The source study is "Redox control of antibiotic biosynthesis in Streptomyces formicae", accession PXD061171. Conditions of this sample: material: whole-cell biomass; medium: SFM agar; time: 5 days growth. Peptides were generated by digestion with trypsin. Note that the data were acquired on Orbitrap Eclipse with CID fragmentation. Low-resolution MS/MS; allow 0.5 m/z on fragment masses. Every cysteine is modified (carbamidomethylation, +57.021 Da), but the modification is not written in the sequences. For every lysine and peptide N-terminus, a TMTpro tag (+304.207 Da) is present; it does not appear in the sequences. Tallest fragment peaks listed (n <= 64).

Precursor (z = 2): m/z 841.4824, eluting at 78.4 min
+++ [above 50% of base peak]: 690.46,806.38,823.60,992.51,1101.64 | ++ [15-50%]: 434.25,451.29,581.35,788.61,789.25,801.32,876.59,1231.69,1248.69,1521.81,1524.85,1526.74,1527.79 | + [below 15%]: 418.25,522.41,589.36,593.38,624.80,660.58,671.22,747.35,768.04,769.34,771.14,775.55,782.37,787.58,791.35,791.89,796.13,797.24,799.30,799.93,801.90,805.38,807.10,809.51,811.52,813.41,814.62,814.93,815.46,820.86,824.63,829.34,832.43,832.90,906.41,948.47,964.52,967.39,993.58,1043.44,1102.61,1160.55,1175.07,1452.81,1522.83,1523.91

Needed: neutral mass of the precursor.
First m/z − 1.00728, then × 2: 1680.950 Da.

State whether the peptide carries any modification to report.
No.

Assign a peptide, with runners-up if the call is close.
EFPQWPAAK (almost certain, 99%)

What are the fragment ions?
451.29 y1; 522.41 y2; 593.38 y3; 690.46 y4; 876.59 y5; 1101.64 y7; 1248.69 y8; 624.80 y8++; 434.25 b1; 581.35 b2; 806.38 b4; 992.51 b5; 1160.55 b7; 1231.69 b8; 964.52 a5; 832.43 precursor-H2O++; 993.58 b5 iso1; 1102.61 y7 iso1

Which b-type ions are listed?
b1, b2, b4, b5, b7 and b8.